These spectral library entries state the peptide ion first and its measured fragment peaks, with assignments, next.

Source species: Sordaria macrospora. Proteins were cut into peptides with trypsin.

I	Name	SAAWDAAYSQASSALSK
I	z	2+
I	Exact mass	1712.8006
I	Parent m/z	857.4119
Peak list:
(120.079,20%)
(126.474,5%)
(129.103,22%) [y1-H2O]
(130.086,7%) [y1-NH3]
(136.075,11%) [Imm-Y]
(138.054,6%)
(147.113,15%) [y1]
(155.081,10%)
(159.076,37%) [b2]
(159.091,100%) [Imm-W]
(185.092,13%)
(191.118,5%)
(212.103,5%) [b3-H2O]
(226.118,13%)
(230.111,30%) [b3]
(233.131,5%)
(234.144,27%) [y2]
(244.165,26%)
(258.124,14%) [int. AW]
(261.126,6%)
(261.155,8%)
(285.087,6%)
(299.134,6%)
(301.836,15%)
(302.112,15%) [int. WD]
(327.128,6%)
(345.139,7%)
(345.213,20%)
(347.228,15%) [y3]
(373.150,51%) [int. AWD]
(388.197,13%) [a4]
(398.172,12%)
(416.186,22%) [b4]
(418.265,14%) [y4]
(422.238,20%)
(444.190,8%) [int. AAWD]
(444.281,8%)
(486.232,6%)
(487.216,8%)
(505.300,6%) [y5]
(513.207,10%) [b5-H2O]
(531.218,6%) [b5]
(543.345,8%)
(584.246,11%) [b6-H2O]
(592.329,29%) [y6]
(663.364,26%) [y7]
(774.400,5%) [y8-NH3]
(791.414,11%) [y8]
(878.453,84%) [y9]
(1041.519,91%) [y10]
(1043.601,22%)
(1063.446,13%)
(1112.556,53%) [y11]
(1158.639,32%)
(1183.598,43%) [y12]
(1184.601,50%) [y12+i]
(1210.599,17%)
(1229.686,43%)
(1281.612,6%) [y13-NH3]
(1298.643,29%)
(1299.624,78%)
(1342.743,19%)
(1485.691,13%)
(1911.931,13%)
Match confidence: high

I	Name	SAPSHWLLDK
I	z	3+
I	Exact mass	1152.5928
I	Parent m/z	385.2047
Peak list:
(84.081,16%) [Imm-K-NH3]
(86.060,2%)
(86.097,11%) [Imm-L/I]
(110.071,24%) [Imm-H]
(129.102,13%) [y1-H2O]
(130.064,3%)
(130.086,13%) [y1-NH3]
(131.081,100%) [a2]
(138.066,2%)
(141.102,1%)
(147.112,19%) [y1]
(157.097,7%) [int. PS-CO]
(159.076,29%) [b2]
(159.091,8%) [Imm-W]
(173.103,16%)
(185.091,4%) [int. PS]
(225.098,8%) [int. SH]
(226.119,4%)
(244.129,3%) [y2-H2O]
(245.111,1%) [y2-NH3]
(253.092,1%)
(262.139,18%) [y2]
(272.175,4%) [int. WL-CO]
(296.150,2%) [int. HW-CO]
(297.164,4%)
(300.170,6%) [int. WL]
(304.139,7%) [int. PSH-H2O]
(322.150,7%) [int. PSH]
(324.145,5%) [int. HW]
(332.516,4%) [y8^3]
(375.223,13%) [y3]
(411.177,5%) [int. SHW]
(419.217,3%)
(425.217,1%)
(437.228,3%) [int. HWL]
(439.171,3%)
(449.742,7%) [y7^2]
(454.732,3%)
(480.237,4%)
(488.306,11%) [y4]
(508.228,9%) [int. PSHW]
(524.260,4%) [int. SHWL]
(528.278,2%) [int. WLLD]
(550.315,1%) [int. HWLL]
(593.312,3%)
(603.300,1%)
(621.312,9%) [int. PSHWL]
(637.342,1%)
(665.335,4%)
(674.387,20%) [y5]
(734.393,3%) [int. PSHWLL]
(752.366,2%)
(811.441,23%) [y6]
(849.423,2%)
(890.444,1%)
(898.474,11%) [y7]
(995.527,14%) [y8]
Match confidence: high

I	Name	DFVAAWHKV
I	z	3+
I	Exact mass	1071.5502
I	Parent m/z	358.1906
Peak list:
(84.082,1%) [Imm-K-NH3]
(86.097,2%)
(88.040,11%) [a1]
(91.054,2%)
(110.071,14%) [Imm-H]
(115.087,12%) [int. AA-CO]
(118.086,1%) [y1]
(120.081,48%) [Imm-F]
(129.102,7%)
(130.065,7%)
(143.082,7%) [int. AA]
(143.118,26%) [int. VA-CO]
(159.092,11%) [Imm-W]
(171.113,19%) [int. VA]
(172.076,3%)
(175.087,19%)
(187.087,1%)
(190.087,6%)
(196.580,2%)
(200.070,4%)
(217.097,9%)
(218.081,4%)
(219.149,8%) [int. FV-CO]
(235.108,100%) [a2]
(245.091,5%) [b2-H2O]
(246.181,13%) [y2]
(247.143,2%) [int. FV]
(257.129,8%)
(263.103,9%) [b2]
(266.161,19%) [int. HK]
(276.649,2%) [y4-NH3^2]
(284.171,1%)
(285.162,3%) [y4^2]
(296.149,2%) [int. WH-CO]
(299.138,6%)
(307.119,3%)
(316.165,2%)
(320.681,7%) [y5^2]
(324.145,14%) [int. WH]
(327.134,2%)
(356.200,12%) [y6^2]
(383.240,24%) [y3]
(395.183,12%) [int. AWH]
(405.734,4%) [y7^2]
(438.225,5%)
(452.238,3%) [int. WHK]
(466.221,9%) [int. AAWH]
(523.277,8%) [int. AWHK]
(541.288,3%)
(552.292,2%) [y4-NH3]
(569.319,17%) [y4]
(594.315,10%)
(612.322,7%)
(640.357,20%) [y5]
(693.376,2%)
(711.397,25%) [y6]
Match confidence: high